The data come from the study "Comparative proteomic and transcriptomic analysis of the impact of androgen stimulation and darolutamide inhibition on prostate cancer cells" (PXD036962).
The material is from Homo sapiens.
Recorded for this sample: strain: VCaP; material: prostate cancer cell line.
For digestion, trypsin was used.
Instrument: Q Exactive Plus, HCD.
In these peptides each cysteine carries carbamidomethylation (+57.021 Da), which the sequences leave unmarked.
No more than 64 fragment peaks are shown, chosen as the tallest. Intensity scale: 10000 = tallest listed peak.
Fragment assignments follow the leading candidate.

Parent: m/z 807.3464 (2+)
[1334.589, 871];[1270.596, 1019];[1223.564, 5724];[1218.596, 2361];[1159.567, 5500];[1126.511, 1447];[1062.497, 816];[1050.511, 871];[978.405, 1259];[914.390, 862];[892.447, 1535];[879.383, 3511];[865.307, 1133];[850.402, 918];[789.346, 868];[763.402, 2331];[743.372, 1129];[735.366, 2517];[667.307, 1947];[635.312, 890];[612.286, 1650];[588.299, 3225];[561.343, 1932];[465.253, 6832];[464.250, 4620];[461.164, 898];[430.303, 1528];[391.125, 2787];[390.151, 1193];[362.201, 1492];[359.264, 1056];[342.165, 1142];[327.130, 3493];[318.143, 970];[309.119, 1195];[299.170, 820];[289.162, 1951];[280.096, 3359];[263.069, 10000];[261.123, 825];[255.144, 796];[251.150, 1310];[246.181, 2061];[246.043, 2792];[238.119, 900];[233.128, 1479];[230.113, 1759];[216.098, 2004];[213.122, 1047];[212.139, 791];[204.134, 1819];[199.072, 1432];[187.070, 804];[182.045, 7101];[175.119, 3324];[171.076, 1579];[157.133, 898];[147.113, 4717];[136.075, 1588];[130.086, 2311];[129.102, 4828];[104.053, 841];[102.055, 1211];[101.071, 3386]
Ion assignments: {"147.113": "y1 +K", "246.181": "y2 +V", "359.264": "y3 +L", "430.303": "y4 +A", "561.343": "y5 +M", "763.402": "y7 +SD", "892.447": "y8 +E", "1126.511": "y10 +SM(+15.99)", "1223.564": "y11 +P", "612.286": "y11++", "263.069": "b2 +DM(+15.99)", "391.125": "b3 +Q", "129.102": "y1-H2O", "130.086": "y1-NH3", "1159.567": "y11-CH4SO", "1334.589": "y12-NH3", "667.307": "y12-H2O++", "199.072": "b2-CH4SO", "327.130": "b3-CH4SO", "101.071": "immonium Q", "102.055": "immonium E", "104.053": "immonium M"}
Sequences that fit:
1. DM(+15.99)QPSM(+15.99)ESDMALVK - 99%
Mods: oxidation on M2 and oxidation on M6
Elemental formula: C64H108N16O26S3
Explained intensity: 45%
Bond coverage: 10 of 13
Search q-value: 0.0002
Protein match: Microtubule-associated protein 4 (MAP4, P27816)
Taxon: Homo sapiens
Neutral mass: 1612.678 Da